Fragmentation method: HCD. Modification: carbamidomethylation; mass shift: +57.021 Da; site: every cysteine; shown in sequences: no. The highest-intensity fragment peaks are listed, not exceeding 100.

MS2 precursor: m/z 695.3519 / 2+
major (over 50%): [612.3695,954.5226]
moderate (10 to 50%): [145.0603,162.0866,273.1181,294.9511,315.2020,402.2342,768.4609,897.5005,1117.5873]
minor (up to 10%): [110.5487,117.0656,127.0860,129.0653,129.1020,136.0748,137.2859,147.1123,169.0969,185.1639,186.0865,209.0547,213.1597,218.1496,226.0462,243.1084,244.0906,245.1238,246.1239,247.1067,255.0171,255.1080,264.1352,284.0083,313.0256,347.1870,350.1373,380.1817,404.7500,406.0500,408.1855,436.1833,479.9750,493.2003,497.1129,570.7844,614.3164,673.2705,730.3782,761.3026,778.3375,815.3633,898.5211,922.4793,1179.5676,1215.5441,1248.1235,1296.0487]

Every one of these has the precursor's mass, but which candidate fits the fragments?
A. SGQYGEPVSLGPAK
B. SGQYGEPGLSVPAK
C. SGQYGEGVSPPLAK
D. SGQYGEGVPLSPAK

It's D: SGQYGEGVPLSPAK. Matched b and y ions by option: 11 for A, 11 for B, 12 for C and 14 for D.

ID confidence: near certain, 99%
Peak labels: y_1 = 147.1123; y_2 = 218.1496; y_3 = 315.2020; y_4 = 402.2342; y_6 = 612.3695; y_8 = 768.4609; y_9 = 897.5005; y_10 = 954.5226; y_11 = 1117.5873; b_2 = 145.0603; b_3 = 273.1181; b_4 = 436.1833; b_5 = 493.2003; b_8 = 778.3375; y_1-H2O = 129.1020; y_12-H2O(2+) = 614.3164; b_3-H2O = 255.1080; b_8-NH3 = 761.3026; a_2 = 117.0656; a_3 = 245.1238; a_4 = 408.1855; internal-PA = 169.0969; internal-GQ = 186.0865; internal-GEG = 244.0906; imm Y = 136.0748